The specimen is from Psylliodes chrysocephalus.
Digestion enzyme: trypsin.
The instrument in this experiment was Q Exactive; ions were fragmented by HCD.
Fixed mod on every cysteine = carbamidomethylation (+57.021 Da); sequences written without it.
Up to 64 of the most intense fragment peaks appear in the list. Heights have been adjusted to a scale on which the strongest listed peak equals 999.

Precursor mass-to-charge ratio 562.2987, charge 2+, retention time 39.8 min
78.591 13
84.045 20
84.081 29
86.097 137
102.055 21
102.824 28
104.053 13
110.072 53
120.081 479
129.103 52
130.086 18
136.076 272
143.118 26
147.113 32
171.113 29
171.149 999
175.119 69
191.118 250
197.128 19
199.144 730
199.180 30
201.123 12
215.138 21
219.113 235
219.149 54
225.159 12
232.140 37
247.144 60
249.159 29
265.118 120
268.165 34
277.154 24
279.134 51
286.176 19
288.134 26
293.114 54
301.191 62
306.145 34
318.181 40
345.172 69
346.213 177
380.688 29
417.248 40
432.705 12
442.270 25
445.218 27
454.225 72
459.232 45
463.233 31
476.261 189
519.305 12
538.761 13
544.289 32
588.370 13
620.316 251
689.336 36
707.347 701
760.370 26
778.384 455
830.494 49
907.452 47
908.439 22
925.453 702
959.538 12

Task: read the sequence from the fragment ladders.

The precursor appears at m/z 562.2987 with charge 2+; its neutral mass is 1122.583 Da.

y series | from C-terminus | start H2O + H+ (19.018):
y1 175.119: +156.101 = R
y2 232.140: +57.021 = G
y4 476.261: +244.121 = a gap (could be F + P, or L/I + M, in either order)
y6 620.316: +144.055 = a gap (could be G + S, in either order)
y7 707.347: +87.031 = S
y8 778.384: +71.037 = A
y9 925.453: +147.069 = F
Delta (MH+ - last y): 198.14 = a gap consistent with V + V

b ladder, read from the N-terminal end, beginning with a proton (1.007):
b2 199.144: +198.137 = a gap consistent with V + V
b3 346.213: +147.069 = F
b4 417.248: +71.035 = A

That gives {198.137}FAS{144.055}{244.121}GR; these steps do not settle the rest.

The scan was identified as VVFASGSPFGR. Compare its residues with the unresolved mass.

The gap of 198.137 is VV, calculated 198.137.
The gap of 144.055 is GS, calculated 144.053.
The gap of 244.121 is PF, calculated 244.121.
Its calculated mass is 1122.582 Da, and the precursor gives 1122.583.

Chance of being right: 99%
Fragment annotation: [(120.081, "imm. F"), (171.149, "a2"), (175.119, "y1"), (191.118, "FA-CO internal"), (199.144, "b2"), (219.113, "FA internal"), (219.149, "VF-CO internal"), (232.140, "y2"), (247.144, "VF internal"), (288.134, "FAS-H2O internal"), (306.145, "FAS internal"), (318.181, "VFA internal"), (345.172, "y7-H2O^2"), (346.213, "b3"), (380.688, "y8-H2O^2"), (417.248, "b4"), (454.225, "y9-H2O^2"), (459.232, "y4-NH3"), (463.233, "y9^2"), (476.261, "y4"), (620.316, "y6"), (689.336, "y7-H2O"), (707.347, "y7"), (760.370, "y8-H2O"), (778.384, "y8"), (925.453, "y9")]